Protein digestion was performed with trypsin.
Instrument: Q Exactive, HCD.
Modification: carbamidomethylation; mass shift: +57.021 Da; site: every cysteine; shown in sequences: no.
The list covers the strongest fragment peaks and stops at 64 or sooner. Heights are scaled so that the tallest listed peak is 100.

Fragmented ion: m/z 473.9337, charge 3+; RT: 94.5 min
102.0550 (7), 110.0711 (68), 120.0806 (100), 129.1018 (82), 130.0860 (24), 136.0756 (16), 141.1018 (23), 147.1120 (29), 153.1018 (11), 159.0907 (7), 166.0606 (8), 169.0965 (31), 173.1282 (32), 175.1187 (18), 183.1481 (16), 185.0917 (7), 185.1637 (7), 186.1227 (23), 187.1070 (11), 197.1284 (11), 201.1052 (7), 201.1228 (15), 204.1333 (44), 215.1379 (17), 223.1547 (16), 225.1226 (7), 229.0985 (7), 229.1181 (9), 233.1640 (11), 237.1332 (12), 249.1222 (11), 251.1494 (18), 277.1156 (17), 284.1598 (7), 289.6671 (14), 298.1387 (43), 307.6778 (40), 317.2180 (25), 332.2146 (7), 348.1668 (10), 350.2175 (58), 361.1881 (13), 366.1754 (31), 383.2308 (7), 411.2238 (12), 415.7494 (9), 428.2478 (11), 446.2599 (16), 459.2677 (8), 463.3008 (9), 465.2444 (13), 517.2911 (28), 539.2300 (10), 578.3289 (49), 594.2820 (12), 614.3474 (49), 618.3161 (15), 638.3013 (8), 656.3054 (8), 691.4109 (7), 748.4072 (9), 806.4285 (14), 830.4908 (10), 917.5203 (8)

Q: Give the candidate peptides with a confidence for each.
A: {"IVHIDIDPAEIGK": "firm"}

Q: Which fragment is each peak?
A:
y1-H2O	129.1018
imm(H)	110.0711
b3	350.2175
y6	614.3474
b5	578.3289
y2	204.1333
int. PAE	298.1387
y6++	307.6778
int. HID	366.1754
y1	147.1120
y5	517.2911
y3	317.2180
y1-NH3	130.0860
y2-H2O	186.1227
y4	446.2599
b5++	289.6671
int. VHID	465.2444
int. PAEI	411.2238
y4-H2O	428.2478
y2-NH3	187.1070
b4	463.3008
imm(E)	102.0550
b6	691.4109
a2	185.1637

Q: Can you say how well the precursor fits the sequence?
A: Compared with the calculated m/z (473.9329), the error amounts to +1.6 ppm.